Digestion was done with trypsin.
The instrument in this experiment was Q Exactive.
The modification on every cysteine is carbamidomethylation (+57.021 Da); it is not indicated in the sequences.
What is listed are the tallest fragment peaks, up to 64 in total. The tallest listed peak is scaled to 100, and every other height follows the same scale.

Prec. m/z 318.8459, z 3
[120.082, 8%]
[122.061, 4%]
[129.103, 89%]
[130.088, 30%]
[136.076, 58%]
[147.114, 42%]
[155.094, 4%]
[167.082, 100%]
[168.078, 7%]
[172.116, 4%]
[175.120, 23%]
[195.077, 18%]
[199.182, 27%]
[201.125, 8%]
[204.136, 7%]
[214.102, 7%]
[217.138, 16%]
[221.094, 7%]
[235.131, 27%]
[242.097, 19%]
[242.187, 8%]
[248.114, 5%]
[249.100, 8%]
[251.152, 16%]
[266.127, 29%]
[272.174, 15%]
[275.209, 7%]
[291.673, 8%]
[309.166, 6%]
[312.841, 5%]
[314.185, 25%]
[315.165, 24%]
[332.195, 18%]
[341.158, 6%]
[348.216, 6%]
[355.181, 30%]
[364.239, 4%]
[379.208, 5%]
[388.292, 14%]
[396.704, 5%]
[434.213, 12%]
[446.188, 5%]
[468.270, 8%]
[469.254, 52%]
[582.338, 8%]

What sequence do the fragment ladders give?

In neutral form, the 3+ precursor at m/z 318.8459 has a mass of 953.516 Da.

y series, C-terminal residue first, counted from water plus a proton (19.018):
y1 147.114: +128.096 = K
y2 204.136: +57.022 = G
y3 332.195: +128.059 = Q
y4 469.254: +137.059 = H
y5 582.338: +113.084 = L/I
Delta mass, final y ion to intact peptide (MH+): 372.19 = a stretch of undetermined residues

These steps get as far as (372.19 Da)LHQGK, leaving the gaps open. Each L may be isoleucine.

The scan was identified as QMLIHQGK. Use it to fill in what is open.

- QML: calculated 372.183, observed 372.19
The whole peptide comes to 953.512 Da, against 953.516 measured.

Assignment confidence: 99%
Fragment assignments:
y1-H2O 129.10
y4 469.25
y1 147.11
y1-NH3 130.09
b3-H2O 355.18
y4++ 235.13
y3-H2O 314.19
y3-NH3 315.17
b2-H2O 242.10
y3 332.20
b4-H2O 468.27
y5 582.34
y5++ 291.67
y2 204.14
y6++ 348.22
parent-H2O+++ 312.84
IHQ internal 379.21
LIH internal 364.24